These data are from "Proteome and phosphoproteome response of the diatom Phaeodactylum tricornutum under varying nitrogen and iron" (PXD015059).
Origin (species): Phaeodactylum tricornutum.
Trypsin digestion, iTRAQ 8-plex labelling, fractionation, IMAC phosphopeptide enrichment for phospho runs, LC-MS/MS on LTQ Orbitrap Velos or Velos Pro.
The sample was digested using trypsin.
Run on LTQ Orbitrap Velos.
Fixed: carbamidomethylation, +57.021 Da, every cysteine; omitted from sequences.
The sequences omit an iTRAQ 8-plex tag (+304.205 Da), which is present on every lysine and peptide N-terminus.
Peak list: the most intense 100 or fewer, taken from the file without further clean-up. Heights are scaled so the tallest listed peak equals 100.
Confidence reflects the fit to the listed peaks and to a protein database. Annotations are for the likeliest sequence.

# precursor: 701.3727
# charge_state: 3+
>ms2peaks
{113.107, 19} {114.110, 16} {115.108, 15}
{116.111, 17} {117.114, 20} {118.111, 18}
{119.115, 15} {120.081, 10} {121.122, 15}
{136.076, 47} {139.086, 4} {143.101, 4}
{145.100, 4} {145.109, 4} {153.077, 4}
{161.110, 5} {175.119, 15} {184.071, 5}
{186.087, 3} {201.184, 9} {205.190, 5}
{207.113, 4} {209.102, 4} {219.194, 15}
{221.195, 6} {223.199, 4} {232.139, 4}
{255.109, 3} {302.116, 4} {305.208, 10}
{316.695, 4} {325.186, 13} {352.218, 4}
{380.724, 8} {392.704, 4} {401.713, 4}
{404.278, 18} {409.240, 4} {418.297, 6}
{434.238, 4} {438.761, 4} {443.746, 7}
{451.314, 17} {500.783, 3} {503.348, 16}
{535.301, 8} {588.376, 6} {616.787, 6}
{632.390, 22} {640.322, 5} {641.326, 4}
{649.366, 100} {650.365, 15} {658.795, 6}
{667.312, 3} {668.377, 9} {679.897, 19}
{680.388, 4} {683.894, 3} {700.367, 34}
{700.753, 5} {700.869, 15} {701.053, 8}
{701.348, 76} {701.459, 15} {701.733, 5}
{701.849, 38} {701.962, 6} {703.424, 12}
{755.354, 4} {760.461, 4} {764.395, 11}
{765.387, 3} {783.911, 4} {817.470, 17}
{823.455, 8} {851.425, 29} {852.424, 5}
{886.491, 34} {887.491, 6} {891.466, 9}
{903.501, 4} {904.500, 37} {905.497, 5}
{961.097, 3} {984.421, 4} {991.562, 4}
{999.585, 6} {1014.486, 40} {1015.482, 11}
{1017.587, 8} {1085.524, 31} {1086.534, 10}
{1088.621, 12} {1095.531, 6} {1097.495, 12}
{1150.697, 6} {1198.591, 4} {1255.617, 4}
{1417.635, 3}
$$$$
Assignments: 175.119 (y1 +R); 649.366 (y5); 325.186 (y5²⁺); 764.395 (y6 +D); 851.425 (y7 +S); 1014.486 (y8 +Y); 1085.524 (y9 +A); 404.278 (b1 +V); 503.348 (b2 +V); 632.390 (b3 +E); 703.424 (b4 +A); 817.470 (b6 +GG); 904.500 (b7 +S); 1017.587 (b8 +L); 1088.621 (b9 +A); 434.238 (y3-NH3); 886.491 (b7-H2O); 999.585 (b8-H2O); 186.087 (internal-AGG); 136.076 (immonium Y); 113.107 (reporter); 114.110 (reporter); 115.108 (reporter); 116.111 (reporter); 117.114 (reporter); 118.111 (reporter); 119.115 (reporter); 121.122 (reporter); 650.365 (y5 isotope); 852.424 (y7 isotope); 887.491 (b7-H2O isotope); 905.497 (b7 isotope); 1015.482 (y8 isotope); 1086.534 (y9 isotope)
Candidates:
* VVEAGGSLAYSDPTIYR - 99%
Elemental formula: C87[13C]7H148N23[15N]O30
Precursor error: -1.7 ppm
Intensity explained: 56%
Species: Phaeodactylum tricornutum
Precursor neutral mass: 2101.096 Da
Order not shown by the fragments: P13-Y16